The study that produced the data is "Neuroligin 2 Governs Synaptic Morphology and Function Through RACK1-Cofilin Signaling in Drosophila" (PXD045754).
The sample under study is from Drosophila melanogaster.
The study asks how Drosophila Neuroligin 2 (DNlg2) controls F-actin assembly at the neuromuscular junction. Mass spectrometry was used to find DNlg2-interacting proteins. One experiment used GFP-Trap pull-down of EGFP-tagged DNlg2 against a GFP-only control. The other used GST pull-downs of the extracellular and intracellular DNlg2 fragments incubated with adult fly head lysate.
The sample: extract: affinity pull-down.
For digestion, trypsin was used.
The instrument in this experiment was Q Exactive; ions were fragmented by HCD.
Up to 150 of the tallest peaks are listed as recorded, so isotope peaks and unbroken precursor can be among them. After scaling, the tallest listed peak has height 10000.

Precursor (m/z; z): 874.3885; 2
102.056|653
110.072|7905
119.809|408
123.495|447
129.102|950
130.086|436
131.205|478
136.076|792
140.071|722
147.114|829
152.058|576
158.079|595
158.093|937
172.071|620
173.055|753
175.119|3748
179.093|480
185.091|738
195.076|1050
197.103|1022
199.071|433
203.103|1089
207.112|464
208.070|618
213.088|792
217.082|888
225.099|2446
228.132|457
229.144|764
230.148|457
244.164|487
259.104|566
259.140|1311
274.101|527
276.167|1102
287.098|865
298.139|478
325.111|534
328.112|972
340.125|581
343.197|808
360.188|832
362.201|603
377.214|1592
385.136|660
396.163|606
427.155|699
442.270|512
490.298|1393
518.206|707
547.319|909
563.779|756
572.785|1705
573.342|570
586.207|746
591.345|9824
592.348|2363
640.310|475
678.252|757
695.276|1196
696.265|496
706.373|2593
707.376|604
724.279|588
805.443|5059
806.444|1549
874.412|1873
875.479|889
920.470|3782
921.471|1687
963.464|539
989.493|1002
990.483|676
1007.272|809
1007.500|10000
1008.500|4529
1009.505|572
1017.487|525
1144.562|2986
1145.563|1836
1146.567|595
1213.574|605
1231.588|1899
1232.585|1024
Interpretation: ETDGNSHSDVDTLTTR
Reliability: 99%
Mods: none | Theoretical neutral mass: 1746.7656 Da | Bonds covered: 11 of 15 | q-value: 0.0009 | Protein match: Protein transport protein Sec31A (Sec31, A0A0B4LEZ1) | Residues the ladder does not order: E1-N5
Peak labels:
a1 102.056
Imm-H 110.072
y1-NH3 158.093
GN internal 172.071
DG internal 173.055
y1 175.119
SH-CO internal 197.103
TD-H2O internal 199.071
a2 203.103
b2-H2O 213.088
TD internal 217.082
SH internal 225.099
GNS internal 259.104
y2-NH3 259.140
TDG internal 274.101
y2 276.167
DGN internal 287.098
b3-H2O 328.112
HSD internal 340.125
y3-NH3 360.188
y3 377.214
b4-H2O 385.136
GNSH internal 396.163
SHSD internal 427.155
y4 490.298
y10-H2O²⁺ 563.779
y10²⁺ 572.785
y5-H2O 573.342
b6-H2O 586.207
y5 591.345
y5 M+1 592.348
y6 706.373
y6 M+1 707.376
y7 805.443
y7 M+1 806.444
y8 920.470
y8 M+1 921.471
y9-H2O 989.493
y9-NH3 990.483
y9 1007.500
y9 M+1 1008.500
y9 M+2 1009.505
y10 1144.562
y10 M+1 1145.563
y10 M+2 1146.567
y11-H2O 1213.574
y11 1231.588
y11 M+1 1232.585